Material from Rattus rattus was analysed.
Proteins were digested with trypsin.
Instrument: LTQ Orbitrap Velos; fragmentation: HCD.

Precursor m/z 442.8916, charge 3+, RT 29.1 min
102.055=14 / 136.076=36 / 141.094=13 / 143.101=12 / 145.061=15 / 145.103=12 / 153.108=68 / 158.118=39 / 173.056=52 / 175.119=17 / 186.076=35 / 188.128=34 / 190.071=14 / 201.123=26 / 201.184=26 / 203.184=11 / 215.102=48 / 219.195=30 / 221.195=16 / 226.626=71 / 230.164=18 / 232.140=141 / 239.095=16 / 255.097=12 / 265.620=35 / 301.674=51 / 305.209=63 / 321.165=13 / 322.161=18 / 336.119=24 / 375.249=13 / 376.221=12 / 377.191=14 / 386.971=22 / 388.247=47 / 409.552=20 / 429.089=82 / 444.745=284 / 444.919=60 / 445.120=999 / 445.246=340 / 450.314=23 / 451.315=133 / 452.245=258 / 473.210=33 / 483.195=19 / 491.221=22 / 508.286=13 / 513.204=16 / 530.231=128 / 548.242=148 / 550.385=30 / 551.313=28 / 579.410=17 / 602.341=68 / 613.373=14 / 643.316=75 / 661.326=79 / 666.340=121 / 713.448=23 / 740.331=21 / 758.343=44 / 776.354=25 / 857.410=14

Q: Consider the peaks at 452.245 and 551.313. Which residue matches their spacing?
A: The gap equals 99.068 and corresponds to valine (V), which has a residue mass of 99.068.

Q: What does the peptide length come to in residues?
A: Number of residues: 10.

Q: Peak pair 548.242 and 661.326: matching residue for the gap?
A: The separation is 113.084, consistent with leucine or isoleucine (L/I) at residue mass 113.084.

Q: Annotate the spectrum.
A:
mz,ion
175.119,y1 +R
232.140,y2 +G
491.221,y5 +SGD
548.242,y6 +G
661.326,y7 +L
776.354,y8 +D
452.245,b1 +[iTRAQ8plex]-M[Oxidation]
551.313,b2 +V
666.340,b3 +D
473.210,y5-18
530.231,y6-18
265.620,y6-18(2+)
643.316,y7-18
322.161,y7-18(2+)
758.343,y8-18
857.410,y9-18
602.341,b3-64
305.209,whole tag

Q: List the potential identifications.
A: [iTRAQ8plex]-M[Oxidation]VDLGSGDGR, confident